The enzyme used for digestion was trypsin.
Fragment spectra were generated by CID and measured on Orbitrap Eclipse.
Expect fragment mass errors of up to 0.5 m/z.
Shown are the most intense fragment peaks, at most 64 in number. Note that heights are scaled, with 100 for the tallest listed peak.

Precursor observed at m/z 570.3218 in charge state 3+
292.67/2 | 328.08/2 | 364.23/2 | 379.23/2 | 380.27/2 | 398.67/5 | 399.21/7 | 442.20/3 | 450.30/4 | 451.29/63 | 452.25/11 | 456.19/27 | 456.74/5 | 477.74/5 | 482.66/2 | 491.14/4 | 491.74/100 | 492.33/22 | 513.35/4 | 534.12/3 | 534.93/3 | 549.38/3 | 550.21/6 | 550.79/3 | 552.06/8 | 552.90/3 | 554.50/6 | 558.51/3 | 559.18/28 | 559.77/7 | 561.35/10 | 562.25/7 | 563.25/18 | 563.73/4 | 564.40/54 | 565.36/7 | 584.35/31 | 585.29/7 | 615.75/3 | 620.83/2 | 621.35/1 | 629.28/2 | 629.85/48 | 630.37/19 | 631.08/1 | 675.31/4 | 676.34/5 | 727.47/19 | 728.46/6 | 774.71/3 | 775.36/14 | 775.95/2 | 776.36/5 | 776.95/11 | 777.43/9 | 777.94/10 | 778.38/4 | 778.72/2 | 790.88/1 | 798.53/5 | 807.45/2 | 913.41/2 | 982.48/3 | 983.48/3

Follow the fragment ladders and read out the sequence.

A precursor at m/z 570.3218 with charge 3+ means a neutral mass of 1707.944 Da.

y series (read from the C-terminus; start 19.018, water plus a proton):
y1 451.29: +432.27 = K(+304.21)
y2 564.40: +113.11 = L/I
y3 727.47: +163.07 = Y
y4 798.53: +71.06 = A
From the last y ion to the intact peptide (MH+): 910.42 = a gap that this step does not resolve

b series | from N-terminus | start H+ (1.007):
b1 442.20: +441.19 = H with the terminal +304.21
b2 513.35: +71.15 = A
b3 584.35: +71.00 = A
b 982.48: +398.13 = a gap that this step does not resolve
Subtracting water and the last b ion from MH+: 708.46 = a gap that this step does not resolve

Joining the ladders at b 584.35 and y 798.53: 327.08 = a gap that this step does not resolve

So far the sequence reads [TMTpro]-HAA[327.08]AYLK[TMTpro], with masses in place of the unread parts. L is written for L/I.

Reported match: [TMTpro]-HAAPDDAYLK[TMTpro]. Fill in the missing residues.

Gap 327.08 -> PDD (327.107)
Whole peptide: calculated 1707.944 Da, measured 1707.944.

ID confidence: 99%
Labelled peaks: y1 (451.29), y2 (564.40), y3 (727.47), y4 (798.53), y7²⁺ (563.25), b1 (442.20), b2 (513.35), b3 (584.35), b5²⁺ (398.67), b6²⁺ (456.19), b7 (982.48), b7²⁺ (491.74), b9²⁺ (629.85), y1 13C (452.25), y2 13C (565.36), b3 13C (585.29), y3 13C (728.46), b7 13C (983.48)